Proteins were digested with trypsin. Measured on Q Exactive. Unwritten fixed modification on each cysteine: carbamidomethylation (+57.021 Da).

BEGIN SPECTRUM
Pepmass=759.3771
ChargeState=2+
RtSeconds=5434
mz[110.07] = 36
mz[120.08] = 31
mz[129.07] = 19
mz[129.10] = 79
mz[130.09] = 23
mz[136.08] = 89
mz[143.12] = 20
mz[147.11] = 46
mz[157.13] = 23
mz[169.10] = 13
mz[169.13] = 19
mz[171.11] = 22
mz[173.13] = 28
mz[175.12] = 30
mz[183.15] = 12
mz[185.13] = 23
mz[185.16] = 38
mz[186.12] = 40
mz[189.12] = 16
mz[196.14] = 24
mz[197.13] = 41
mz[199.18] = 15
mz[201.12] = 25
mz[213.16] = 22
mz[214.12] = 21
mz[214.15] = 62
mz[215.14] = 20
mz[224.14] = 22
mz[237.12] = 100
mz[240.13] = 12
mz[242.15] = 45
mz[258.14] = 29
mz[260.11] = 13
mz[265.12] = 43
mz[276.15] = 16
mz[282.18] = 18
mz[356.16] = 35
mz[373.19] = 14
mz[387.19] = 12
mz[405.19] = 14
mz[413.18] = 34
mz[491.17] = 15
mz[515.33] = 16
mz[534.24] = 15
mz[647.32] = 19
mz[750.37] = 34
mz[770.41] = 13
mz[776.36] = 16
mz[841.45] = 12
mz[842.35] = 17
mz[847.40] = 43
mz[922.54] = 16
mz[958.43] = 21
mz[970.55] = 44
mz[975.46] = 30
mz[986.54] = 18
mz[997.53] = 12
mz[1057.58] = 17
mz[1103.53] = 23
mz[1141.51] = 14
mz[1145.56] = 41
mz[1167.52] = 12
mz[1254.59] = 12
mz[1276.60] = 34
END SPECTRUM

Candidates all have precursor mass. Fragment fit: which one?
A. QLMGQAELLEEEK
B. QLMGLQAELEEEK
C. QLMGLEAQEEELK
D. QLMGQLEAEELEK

Choice B, QLMGLQAELEEEK.

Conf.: confident
Matched peaks: y1-H2O+ = 129.10, y1-NH3+ = 130.09, y1+ = 147.11, a2+ = 214.15, b2-H2O+ = 224.14, b2+ = 242.15, y2-H2O+ = 258.14, y2+ = 276.15, b3-NH3+ = 356.16, b3+ = 373.19, y3-H2O+ = 387.19, y3+ = 405.19, b4-NH3+ = 413.18, y4+ = 534.24, y5+ = 647.32, parent-H2O++ = 750.37, y6+ = 776.36, y7+ = 847.40, y8-NH3+ = 958.43, y8+ = 975.46, y10+ = 1145.56, y11+ = 1276.60
Likely co-fragmented peptide: TYINGKPDYDYGL [z=2] - y2+ = 189.12, b2+ = 265.12, y7+ = 842.35, y10+ = 1141.51, b10+ = 1167.52, y11+ = 1254.59